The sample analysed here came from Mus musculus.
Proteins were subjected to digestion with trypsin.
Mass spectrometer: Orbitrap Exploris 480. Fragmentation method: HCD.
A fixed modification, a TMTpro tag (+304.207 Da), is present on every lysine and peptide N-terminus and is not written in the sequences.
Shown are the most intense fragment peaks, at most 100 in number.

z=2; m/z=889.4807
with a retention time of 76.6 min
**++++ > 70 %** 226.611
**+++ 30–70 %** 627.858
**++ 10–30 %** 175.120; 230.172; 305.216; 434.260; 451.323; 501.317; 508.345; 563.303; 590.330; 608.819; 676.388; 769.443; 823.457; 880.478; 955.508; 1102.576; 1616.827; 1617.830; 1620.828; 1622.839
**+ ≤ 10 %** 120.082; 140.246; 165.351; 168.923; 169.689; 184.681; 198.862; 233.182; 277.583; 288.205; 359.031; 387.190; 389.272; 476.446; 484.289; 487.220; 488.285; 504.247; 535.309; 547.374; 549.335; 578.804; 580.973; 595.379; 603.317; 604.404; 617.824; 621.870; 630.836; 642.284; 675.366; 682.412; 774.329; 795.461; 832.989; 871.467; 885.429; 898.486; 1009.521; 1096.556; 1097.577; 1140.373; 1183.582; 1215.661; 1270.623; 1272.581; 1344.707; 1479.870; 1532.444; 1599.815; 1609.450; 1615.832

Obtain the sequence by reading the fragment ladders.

The neutral mass of the precursor (m/z 889.4807, 2+) is 1776.947 Da.

y series, reading in from the C-terminus, initial value water plus a proton (19.018):
y1 451.323: +432.305 = K(+304.21)
y2 508.345: +57.022 = G
y3 595.379: +87.034 = S
y4 682.412: +87.033 = S
y5 769.443: +87.031 = S
y6 898.486: +129.043 = E
y7 955.508: +57.022 = G
y8 1102.576: +147.068 = F
y9 1215.661: +113.085 = L/I
y10 1344.707: +129.046 = E
Final y -> MH+: 433.25 = E with the terminal +304.21

From the N-terminus, the b series, with one proton (1.007) as its origin:
b1 434.260: +433.253 = E with the terminal +304.21
b2 563.303: +129.043 = E
b3 676.388: +113.085 = L/I
b4 823.457: +147.069 = F
b5 880.478: +57.021 = G
b6 1009.521: +129.043 = E
b7 1096.556: +87.035 = S
b8 1183.582: +87.026 = S
b9 1270.623: +87.041 = S
From the last b ion to the whole peptide (MH+ - H2O): 489.32 = maybe G + K(+304.21); order not shown

The spectrum matches EELFGESSSGK, whose calculated mass is 1776.939 Da. The masses do not tell L from I, so that choice is not read from the ladders.

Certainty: 99%
Matched peaks: 451.32 (y1) | 508.35 (y2) | 595.38 (y3) | 682.41 (y4) | 769.44 (y5) | 898.49 (y6) | 955.51 (y7) | 1102.58 (y8) | 1215.66 (y9) | 1344.71 (y10) | 434.26 (b1) | 563.30 (b2) | 676.39 (b3) | 823.46 (b4) | 880.48 (b5) | 1009.52 (b6) | 1096.56 (b7) | 1183.58 (b8) | 1270.62 (b9) | 535.31 (a2) | 795.46 (a4) | 120.08 (imm(F)) | 305.22 (tag ion)